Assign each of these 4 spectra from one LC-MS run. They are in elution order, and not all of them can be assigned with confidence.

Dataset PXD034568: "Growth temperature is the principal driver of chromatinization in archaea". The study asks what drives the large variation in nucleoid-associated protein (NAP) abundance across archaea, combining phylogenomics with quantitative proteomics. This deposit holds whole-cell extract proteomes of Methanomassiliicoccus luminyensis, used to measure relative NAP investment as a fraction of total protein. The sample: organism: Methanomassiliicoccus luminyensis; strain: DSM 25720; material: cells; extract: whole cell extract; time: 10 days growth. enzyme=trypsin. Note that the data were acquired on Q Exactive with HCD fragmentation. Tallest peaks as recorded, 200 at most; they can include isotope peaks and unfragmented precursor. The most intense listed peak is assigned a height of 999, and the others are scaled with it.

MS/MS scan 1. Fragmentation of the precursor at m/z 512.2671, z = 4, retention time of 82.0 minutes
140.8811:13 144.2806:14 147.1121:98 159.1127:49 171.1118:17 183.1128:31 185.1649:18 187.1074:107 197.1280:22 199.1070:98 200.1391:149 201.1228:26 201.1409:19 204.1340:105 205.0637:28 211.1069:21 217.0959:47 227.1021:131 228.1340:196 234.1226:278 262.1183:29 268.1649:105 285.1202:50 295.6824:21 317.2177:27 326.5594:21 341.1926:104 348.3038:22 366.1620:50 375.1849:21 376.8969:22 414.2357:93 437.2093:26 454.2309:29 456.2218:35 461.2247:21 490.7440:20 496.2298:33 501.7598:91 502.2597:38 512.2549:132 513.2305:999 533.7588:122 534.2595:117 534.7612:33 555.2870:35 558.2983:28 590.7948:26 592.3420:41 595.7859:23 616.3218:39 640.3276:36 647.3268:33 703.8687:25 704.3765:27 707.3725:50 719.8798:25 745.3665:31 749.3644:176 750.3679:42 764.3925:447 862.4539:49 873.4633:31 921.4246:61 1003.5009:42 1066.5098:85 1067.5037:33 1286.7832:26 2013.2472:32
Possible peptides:
* AEKPHM(ox)NLVFIGHVDHGK picked at isotope +1 [85%]
* another sequence or form [15%]
Calculated monoisotopic mass: 2044.0313 Da
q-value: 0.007
Source protein: Elongation factor 1-alpha (tuf, R9TAT2)
Ions assigned:
ion	m/z
y1	147.1121
y2	204.1340
y3	341.1926
y4	456.2218
y5	555.2870
y7	749.3644
y7^2	375.1849
y8	862.4539
y2-NH3	187.1074
b11-NH3^2	640.3276
y7+i	750.3679

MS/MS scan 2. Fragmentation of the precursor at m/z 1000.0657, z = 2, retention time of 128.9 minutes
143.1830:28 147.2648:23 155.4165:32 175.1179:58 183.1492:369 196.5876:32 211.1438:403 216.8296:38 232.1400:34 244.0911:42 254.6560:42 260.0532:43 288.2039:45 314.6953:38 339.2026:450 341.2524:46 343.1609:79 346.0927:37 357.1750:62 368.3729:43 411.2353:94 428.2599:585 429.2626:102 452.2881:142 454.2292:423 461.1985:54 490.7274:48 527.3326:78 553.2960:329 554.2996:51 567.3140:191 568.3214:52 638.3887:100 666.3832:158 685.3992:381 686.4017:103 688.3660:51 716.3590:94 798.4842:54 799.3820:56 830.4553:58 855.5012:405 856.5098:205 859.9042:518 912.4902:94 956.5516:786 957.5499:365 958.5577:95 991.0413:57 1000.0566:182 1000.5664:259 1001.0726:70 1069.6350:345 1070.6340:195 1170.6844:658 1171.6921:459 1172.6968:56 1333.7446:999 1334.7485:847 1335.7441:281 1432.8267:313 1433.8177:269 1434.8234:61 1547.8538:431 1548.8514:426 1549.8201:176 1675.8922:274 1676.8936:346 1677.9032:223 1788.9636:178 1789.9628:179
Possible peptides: not identified

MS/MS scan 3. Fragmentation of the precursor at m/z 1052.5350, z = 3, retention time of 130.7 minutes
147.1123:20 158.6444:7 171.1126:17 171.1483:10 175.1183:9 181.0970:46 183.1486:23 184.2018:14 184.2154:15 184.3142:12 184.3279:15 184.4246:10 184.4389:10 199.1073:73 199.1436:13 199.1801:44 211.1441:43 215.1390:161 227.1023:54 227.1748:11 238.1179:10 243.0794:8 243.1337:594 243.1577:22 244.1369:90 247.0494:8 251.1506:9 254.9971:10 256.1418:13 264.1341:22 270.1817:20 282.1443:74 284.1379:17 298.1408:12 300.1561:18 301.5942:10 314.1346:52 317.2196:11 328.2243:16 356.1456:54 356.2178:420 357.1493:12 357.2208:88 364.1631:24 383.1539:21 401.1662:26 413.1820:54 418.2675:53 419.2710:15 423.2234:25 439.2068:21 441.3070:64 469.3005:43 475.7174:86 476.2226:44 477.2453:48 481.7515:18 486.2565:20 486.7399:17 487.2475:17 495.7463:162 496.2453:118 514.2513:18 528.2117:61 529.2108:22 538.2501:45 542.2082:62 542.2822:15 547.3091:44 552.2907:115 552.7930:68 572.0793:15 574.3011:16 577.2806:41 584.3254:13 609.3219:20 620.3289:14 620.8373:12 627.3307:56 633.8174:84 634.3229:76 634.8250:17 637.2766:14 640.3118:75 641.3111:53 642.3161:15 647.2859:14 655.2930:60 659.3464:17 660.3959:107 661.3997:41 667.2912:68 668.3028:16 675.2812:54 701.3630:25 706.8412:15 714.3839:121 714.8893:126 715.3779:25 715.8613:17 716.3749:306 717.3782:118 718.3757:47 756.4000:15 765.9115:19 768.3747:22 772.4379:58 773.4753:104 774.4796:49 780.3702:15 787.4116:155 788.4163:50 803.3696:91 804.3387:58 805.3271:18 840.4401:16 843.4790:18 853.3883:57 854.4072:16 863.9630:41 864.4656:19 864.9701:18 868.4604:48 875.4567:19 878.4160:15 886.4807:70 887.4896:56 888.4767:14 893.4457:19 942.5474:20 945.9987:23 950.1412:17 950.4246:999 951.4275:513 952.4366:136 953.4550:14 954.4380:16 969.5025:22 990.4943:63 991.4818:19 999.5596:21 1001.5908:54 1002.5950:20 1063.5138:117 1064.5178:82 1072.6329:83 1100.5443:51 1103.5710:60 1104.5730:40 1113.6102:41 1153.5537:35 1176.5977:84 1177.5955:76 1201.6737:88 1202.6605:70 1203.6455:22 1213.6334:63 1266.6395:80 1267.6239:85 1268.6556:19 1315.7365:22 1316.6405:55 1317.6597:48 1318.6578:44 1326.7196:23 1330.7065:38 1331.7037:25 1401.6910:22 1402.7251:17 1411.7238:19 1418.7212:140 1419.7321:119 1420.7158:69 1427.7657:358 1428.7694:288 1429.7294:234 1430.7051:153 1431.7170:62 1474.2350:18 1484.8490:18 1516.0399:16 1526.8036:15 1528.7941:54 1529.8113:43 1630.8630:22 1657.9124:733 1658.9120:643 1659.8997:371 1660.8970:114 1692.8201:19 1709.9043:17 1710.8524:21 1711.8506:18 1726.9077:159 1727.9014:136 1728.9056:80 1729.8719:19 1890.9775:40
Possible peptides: no reliable match

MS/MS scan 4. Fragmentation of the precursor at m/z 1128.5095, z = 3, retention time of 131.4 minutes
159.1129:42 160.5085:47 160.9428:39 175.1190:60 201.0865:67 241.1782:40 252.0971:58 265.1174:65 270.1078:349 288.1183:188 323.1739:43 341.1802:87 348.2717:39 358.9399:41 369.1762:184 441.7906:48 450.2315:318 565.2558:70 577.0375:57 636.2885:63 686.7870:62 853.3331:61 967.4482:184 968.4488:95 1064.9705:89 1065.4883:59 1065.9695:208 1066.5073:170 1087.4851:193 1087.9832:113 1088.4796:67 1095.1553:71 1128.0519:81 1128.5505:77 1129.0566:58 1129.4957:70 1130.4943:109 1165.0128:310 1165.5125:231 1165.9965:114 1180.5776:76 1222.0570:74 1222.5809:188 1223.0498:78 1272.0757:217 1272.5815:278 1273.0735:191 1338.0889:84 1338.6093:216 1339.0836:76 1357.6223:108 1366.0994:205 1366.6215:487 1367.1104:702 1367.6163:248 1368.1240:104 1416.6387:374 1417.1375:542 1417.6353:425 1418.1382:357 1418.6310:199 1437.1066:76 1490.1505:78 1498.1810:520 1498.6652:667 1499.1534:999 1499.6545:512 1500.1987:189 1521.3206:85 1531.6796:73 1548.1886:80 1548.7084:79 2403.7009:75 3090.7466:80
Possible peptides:
* EASVYTGMTIAEYFRDM(ox)GYNVSLMADSTSR picked at isotope +2 [98%]
Calculated monoisotopic mass: 3380.4999 Da
Source protein: A-type ATP synthase subunit A (atpA, R9T7U9)
Ions assigned:
ion	m/z
y1	175.1190
y4	450.2315
y5	565.2558
y6	636.2885
y9	967.4482
y10	1066.5073
y11	1180.5776
y18^2	1064.9705
y20^2	1165.0128
y22^2	1272.0757
y24^2	1366.0994
y26^2	1498.1810
b2	201.0865
b3	288.1183
b13	1416.6387
b3-H2O	270.1078
b4-H2O	369.1762
int YT	265.1174
y9+i	968.4488
y20^2+i	1165.5125
y22^2+i	1272.5815
y22^2+2i	1273.0735
b13+i	1417.6353
b13+2i	1418.6310